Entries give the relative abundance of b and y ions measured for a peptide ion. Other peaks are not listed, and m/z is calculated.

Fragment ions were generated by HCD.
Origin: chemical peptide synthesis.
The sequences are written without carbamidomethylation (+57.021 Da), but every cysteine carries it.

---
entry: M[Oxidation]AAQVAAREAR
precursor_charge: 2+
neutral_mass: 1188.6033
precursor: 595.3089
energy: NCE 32
mz: [175.119, 219.080, 246.156, 290.117, 375.199, 418.175, 450.754, 486.273, 517.244, 521.791, 588.281, 900.501, 944.462, 1015.499]
intensity: [47, 19, 100, 12, 6, 7, 14, 6, 5, 7, 9, 7, 36, 11]
assignment: ["y1", "b2", "y2", "b3", "y3", "b4", "y8²⁺", "y9²⁺", "b5", "y10²⁺", "b6", "y8", "b9", "b10"]

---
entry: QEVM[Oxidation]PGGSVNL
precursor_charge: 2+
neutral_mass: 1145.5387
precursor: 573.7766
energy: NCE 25
mz: [132.102, 246.145, 258.108, 345.213, 357.177, 504.212, 643.341, 802.340, 901.408, 1015.451]
intensity: [87, 100, 9, 15, 20, 88, 87, 53, 80, 49]
assignment: ["y1", "y2", "b2", "y3", "b3", "b4", "y7", "b8", "b9", "b10"]

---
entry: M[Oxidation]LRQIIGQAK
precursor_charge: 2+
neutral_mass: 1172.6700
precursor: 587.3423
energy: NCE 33
mz: [147.113, 218.150, 261.127, 329.689, 346.208, 386.231, 403.230, 414.742, 417.228, 513.825, 516.314, 545.286, 629.398, 658.370, 771.455, 828.476, 956.535, 1027.572]
intensity: [100, 74, 3, 12, 9, 3, 48, 3, 7, 7, 18, 15, 5, 53, 44, 45, 32, 20]
assignment: ["y1", "y2", "b2", "b5²⁺", "y3", "b6²⁺", "y4", "b7²⁺", "b3", "y9²⁺", "y5", "b4", "y6", "b5", "b6", "b7", "b8", "b9"]

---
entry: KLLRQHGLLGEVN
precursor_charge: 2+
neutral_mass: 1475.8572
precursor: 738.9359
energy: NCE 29
mz: [133.061, 232.129, 242.186, 417.259, 418.193, 473.801, 511.371, 530.343, 531.277, 558.854, 623.375, 639.430, 672.909, 674.888, 701.383, 776.489, 833.510, 838.442, 946.594, 1059.679, 1116.700, 1245.743]
intensity: [8, 10, 2, 5, 3, 16, 4, 30, 4, 15, 100, 5, 66, 2, 2, 14, 2, 3, 11, 9, 3, 6]
assignment: ["y1", "y2", "b2", "b7²⁺", "y4", "b8²⁺", "b4", "b9²⁺", "y5", "b10²⁺", "b11²⁺", "b5", "b12²⁺", "y12²⁺", "y7", "b6", "b7", "y8", "b8", "b9", "b10", "b11"]

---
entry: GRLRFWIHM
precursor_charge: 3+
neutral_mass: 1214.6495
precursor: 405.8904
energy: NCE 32
mz: [150.058, 242.161, 287.117, 315.695, 408.735, 465.277, 501.771, 533.807, 816.463, 929.547]
intensity: [66, 13, 27, 17, 100, 68, 12, 59, 18, 16]
assignment: ["y1", "b4²⁺", "y2", "b5²⁺", "b6²⁺", "b7²⁺", "y7²⁺", "b8²⁺", "b6", "b7"]

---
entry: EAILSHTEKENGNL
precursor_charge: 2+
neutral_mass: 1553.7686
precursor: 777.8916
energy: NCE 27
mz: [201.087, 246.145, 303.166, 314.171, 417.209, 427.255, 514.287, 521.252, 546.252, 564.768, 621.310, 626.812, 651.346, 655.323, 674.347, 677.852, 712.344, 752.394, 803.389, 881.436, 904.437, 1009.531, 1041.496, 1128.528, 1138.574, 1241.612, 1252.617, 1309.638]
intensity: [53, 13, 5, 83, 11, 22, 10, 18, 6, 27, 60, 25, 17, 13, 18, 33, 84, 21, 20, 25, 49, 14, 59, 100, 12, 37, 10, 4]
assignment: ["b2", "y2", "y3", "b3", "y4", "b4", "b5", "y9²⁺", "y5", "y10²⁺", "y11²⁺", "b11²⁺", "b6", "b12²⁺", "y6", "y12²⁺", "b13²⁺", "b7", "y7", "b8", "y8", "b9", "y9", "y10", "b10", "y11", "b11", "b12"]

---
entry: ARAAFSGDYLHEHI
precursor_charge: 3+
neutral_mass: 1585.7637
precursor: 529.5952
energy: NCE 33
mz: [132.102, 228.146, 268.135, 269.161, 299.183, 302.664, 324.677, 370.220, 388.688, 398.203, 406.208, 463.722, 470.220, 492.233, 517.288, 526.762, 535.262, 535.749, 595.291, 604.320, 648.346, 659.812, 661.342, 680.320, 728.342, 758.371, 776.369, 811.410, 926.437, 939.432, 983.458, 1052.516, 1070.490, 1318.617]
intensity: [23, 4, 35, 54, 2, 6, 15, 28, 7, 24, 20, 10, 3, 8, 37, 2, 53, 4, 16, 13, 29, 24, 18, 4, 16, 2, 100, 9, 5, 28, 6, 14, 4, 5]
assignment: ["y1", "b2", "y4²⁺", "y2", "b3", "b6²⁺", "y5²⁺", "b4", "b8²⁺", "y3", "y6²⁺", "y7²⁺", "b9²⁺", "y8²⁺", "b5", "b10²⁺", "y4", "y9²⁺", "b11²⁺", "b6", "y5", "b12²⁺", "b7", "y12²⁺", "b13²⁺", "y13²⁺", "b8", "y6", "y7", "b9", "y8", "b10", "y9", "b12"]

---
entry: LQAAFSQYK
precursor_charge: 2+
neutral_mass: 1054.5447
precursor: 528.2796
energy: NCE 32
mz: [147.113, 242.150, 310.176, 313.187, 407.708, 471.738, 525.267, 672.335, 814.409, 942.468]
intensity: [80, 68, 20, 26, 12, 23, 18, 15, 100, 24]
assignment: ["y1", "b2", "y2", "b3", "y7²⁺", "y8²⁺", "y4", "y5", "y7", "y8"]

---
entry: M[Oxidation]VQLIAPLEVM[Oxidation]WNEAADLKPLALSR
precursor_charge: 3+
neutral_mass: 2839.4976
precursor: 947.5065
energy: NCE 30
mz: [175.119, 247.111, 262.151, 375.170, 446.272, 488.254, 601.338, 642.370, 656.409, 672.375, 784.504, 792.431, 865.948, 897.588, 915.483, 980.004, 1012.615, 1083.652, 1085.072, 1120.591, 1154.689, 1177.133, 1283.732, 1290.184, 1397.775, 1583.854]
intensity: [11, 32, 11, 100, 4, 57, 15, 3, 85, 11, 17, 3, 4, 34, 5, 4, 14, 17, 41, 24, 16, 4, 8, 3, 16, 4]
assignment: ["y1", "b2", "y2", "b3", "y4", "b4", "b5", "y12²⁺", "y6", "b6", "y7", "y14²⁺", "y15²⁺", "y8", "y16²⁺", "y17²⁺", "y9", "y10", "y19²⁺", "y20²⁺", "y11", "y21²⁺", "y12", "b23²⁺", "y13", "y14"]

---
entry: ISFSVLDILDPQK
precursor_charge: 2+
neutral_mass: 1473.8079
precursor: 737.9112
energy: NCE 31
mz: [147.113, 201.123, 275.171, 348.192, 372.224, 435.224, 487.251, 534.292, 600.335, 637.853, 647.376, 713.419, 762.403, 828.446, 875.487, 941.530, 988.571, 1040.599, 1103.598, 1127.631, 1274.699, 1361.731]
intensity: [5, 17, 3, 2, 100, 7, 33, 9, 19, 1, 1, 19, 7, 46, 4, 74, 1, 21, 1, 33, 16, 13]
assignment: ["y1", "b2", "y2", "b3", "y3", "b4", "y4", "b5", "y5", "y11²⁺", "b6", "y6", "b7", "y7", "b8", "y8", "b9", "y9", "b10", "y10", "y11", "y12"]